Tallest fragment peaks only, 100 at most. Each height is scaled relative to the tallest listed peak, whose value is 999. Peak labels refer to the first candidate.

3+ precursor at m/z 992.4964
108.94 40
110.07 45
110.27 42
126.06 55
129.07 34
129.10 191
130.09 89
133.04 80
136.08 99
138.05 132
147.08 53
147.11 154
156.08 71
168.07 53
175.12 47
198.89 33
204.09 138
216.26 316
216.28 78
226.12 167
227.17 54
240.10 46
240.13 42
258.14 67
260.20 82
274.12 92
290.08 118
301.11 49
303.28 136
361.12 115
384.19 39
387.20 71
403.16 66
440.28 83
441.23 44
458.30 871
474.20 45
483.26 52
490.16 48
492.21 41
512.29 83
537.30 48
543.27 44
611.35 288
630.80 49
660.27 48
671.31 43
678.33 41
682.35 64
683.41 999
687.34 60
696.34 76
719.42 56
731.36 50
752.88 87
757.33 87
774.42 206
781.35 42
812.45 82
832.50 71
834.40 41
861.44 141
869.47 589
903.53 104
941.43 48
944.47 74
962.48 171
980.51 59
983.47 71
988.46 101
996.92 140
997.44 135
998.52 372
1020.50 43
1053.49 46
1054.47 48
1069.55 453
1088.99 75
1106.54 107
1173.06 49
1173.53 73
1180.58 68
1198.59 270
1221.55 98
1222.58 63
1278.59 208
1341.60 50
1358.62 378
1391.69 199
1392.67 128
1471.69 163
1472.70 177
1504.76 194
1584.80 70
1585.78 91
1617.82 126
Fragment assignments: {"y_1+": 147.11, "y_2+": 260.20, "y_4+": 458.30, "y_6+": 683.41, "y_7+": 812.45, "y_8+": 869.47, "y_9+": 998.52, "y_10+": 1069.55, "y_11+": 1198.59, "y_12+": 1358.62, "y_13+": 1471.69, "y_14+": 1584.80, "b_5+": 512.29, "b_6+": 611.35, "b_7+": 774.42, "b_8+": 861.44, "b_9+": 962.48, "b_11+": 1106.54, "b_12+": 1221.55, "b_13+": 1278.59, "b_14+": 1391.69, "b_14++": 696.34, "b_15+": 1504.76, "b_15++": 752.88, "b_16+": 1617.82, "y_1-H2O+": 129.10, "y_1-NH3+": 130.09, "y_4-H2O+": 440.28, "y_9-H2O+": 980.51, "y_11-H2O+": 1180.58, "y_12-NH3+": 1341.60, "y_12-NH3++": 671.31, "b_9-H2O+": 944.47, "b_13-H2O++": 630.80, "b_14-H2O++": 687.34, "internal PQ": 226.12, "internal IL": 227.17, "internal SAV-H2O": 240.13, "internal SAV": 258.14, "internal LC(+57.02)": 274.12, "internal C(+57.02)E": 290.08, "internal C(+57.02)EA": 361.12, "internal PQSA": 384.19, "internal LLC(+57.02)": 387.20, "internal LC(+57.02)E": 403.16, "internal LC(+57.02)EA": 474.20, "internal PQSAV": 483.26, "internal C(+57.02)EAE": 490.16, "immonium C(cam)": 133.04, "immonium Y": 136.08, "y_13+ M+1": 1472.70}
Top candidate: KPQSAVYSTGSN(+0.98)GILLC(+57.02)EAEGEPQPTIK
Confidence: good, 95%
Modified residues: deamidation on N12 and carbamidomethylation on C17
Monoisotopic mass: 2974.4594 Da
Precursor error: +2.7 ppm
Bond coverage: 20 of 27
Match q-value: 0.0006
Neutral mass: 2974.467 Da
Stretches of unproven order: K1-A5, G10-S11, P23-Q24, P25-T26

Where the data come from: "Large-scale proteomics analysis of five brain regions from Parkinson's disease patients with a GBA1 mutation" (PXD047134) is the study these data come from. The analysed material came from Homo sapiens. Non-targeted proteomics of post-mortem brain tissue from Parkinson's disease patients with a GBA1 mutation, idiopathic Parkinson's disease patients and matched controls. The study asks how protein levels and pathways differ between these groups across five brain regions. The peptides result from digestion with trypsin. MS/MS on Q Exactive HF, fragmentation by HCD.